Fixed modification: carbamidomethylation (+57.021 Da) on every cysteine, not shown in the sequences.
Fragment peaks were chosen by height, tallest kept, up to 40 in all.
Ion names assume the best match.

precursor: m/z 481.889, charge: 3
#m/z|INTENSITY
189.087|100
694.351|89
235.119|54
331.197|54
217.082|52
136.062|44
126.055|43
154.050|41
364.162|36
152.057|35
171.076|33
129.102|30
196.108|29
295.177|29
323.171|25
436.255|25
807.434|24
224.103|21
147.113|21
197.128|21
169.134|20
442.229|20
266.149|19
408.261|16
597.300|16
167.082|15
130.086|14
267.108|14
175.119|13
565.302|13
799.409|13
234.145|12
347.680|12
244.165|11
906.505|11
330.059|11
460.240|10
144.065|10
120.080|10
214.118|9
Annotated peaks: 147.113 (y1) | 234.145 (y2) | 331.197 (y3) | 460.240 (y4) | 597.300 (y5) | 694.351 (y6) | 347.680 (y6²⁺) | 807.434 (y7) | 906.505 (y8) | 217.082 (b2) | 129.102 (y1-H2O) | 130.086 (y1-NH3) | 442.229 (y4-H2O) | 565.302 (y11-H3PO4²⁺) | 189.087 (a2) | 169.134 (int PV-CO) | 197.128 (int PV) | 235.119 (int PH) | 267.108 (int HE) | 364.162 (int PHE)
Proposed peptide: SEGS(ph)PVLPHEPSK [firm]
Explained intensity: 58% | Bonds covered: 9 of 12 | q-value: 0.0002 | Stretches of unproven order: S1-E2, G3-P5

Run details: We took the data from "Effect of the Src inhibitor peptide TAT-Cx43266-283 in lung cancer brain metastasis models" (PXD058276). In terms of species, the sample is from Mus musculus. Conditions of this sample: extract: phosphopeptides (titanium dioxide enrichment). The enzyme used for digestion was trypsin. Instrument for these spectra: Q Exactive.